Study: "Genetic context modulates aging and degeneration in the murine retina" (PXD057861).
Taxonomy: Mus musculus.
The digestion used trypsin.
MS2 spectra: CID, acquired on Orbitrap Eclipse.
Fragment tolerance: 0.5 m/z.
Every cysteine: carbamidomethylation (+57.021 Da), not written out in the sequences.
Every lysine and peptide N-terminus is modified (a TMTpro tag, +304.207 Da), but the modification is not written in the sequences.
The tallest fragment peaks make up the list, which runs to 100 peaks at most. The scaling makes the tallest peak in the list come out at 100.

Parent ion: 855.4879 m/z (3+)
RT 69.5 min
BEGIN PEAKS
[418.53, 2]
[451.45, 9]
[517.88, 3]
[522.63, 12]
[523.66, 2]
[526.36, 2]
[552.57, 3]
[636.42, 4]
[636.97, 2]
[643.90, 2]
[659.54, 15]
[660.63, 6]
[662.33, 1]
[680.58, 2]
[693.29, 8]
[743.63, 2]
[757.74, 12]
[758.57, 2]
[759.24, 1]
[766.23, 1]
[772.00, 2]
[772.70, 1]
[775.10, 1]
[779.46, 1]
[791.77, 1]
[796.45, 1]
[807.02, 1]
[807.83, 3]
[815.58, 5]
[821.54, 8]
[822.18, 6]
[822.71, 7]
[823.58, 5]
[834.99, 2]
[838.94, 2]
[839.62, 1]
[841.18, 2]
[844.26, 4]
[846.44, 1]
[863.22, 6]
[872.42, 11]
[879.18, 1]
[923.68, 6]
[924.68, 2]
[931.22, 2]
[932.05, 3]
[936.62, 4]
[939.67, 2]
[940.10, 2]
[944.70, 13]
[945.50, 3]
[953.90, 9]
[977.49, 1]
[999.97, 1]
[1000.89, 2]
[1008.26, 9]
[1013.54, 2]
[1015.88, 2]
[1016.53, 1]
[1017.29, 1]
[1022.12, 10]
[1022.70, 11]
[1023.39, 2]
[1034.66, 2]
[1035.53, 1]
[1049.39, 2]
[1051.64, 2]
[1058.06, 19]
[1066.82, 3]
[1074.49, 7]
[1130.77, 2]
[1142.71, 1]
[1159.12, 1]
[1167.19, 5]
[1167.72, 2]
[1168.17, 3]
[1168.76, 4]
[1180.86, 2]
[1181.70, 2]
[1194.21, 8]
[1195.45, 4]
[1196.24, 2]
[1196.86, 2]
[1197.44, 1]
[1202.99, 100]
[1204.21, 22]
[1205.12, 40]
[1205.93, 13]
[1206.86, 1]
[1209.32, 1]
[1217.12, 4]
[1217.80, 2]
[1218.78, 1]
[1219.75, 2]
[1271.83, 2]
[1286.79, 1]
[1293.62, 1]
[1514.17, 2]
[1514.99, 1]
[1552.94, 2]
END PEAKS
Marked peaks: 451.45 = y1; 522.63 = y2; 523.66 = y2 isotope; 659.54 = y3; 660.63 = y3 isotope; 693.29 = b6 2+; 757.74 = b7 2+; 821.54 = b8 2+; 863.22 = b9-H2O 2+; 872.42 = b9 2+; 923.68 = y5; 924.68 = y5 isotope; 944.70 = b10-H2O 2+; 953.90 = b10 2+; 1022.12 = b11 2+; 1034.66 = y6-NH3; 1035.53 = y6-NH3 isotope; 1051.64 = y6; 1058.06 = b12 2+; 1074.49 = y12 2+; 1180.86 = y7; 1181.70 = y7 isotope; 1514.17 = b7; 1514.99 = b7 isotope
Proposed peptide: LYKEELEQTYHAK
Match confidence: 99%
Formula: C99[13C]21H189N21[15N]6O33
Monoisotopic mass: 2563.4468 Da
Backbone bonds with an ion: 8 of 12
From protein: Lamin-B1 (Lmnb1, P14733)
Residues: 260-272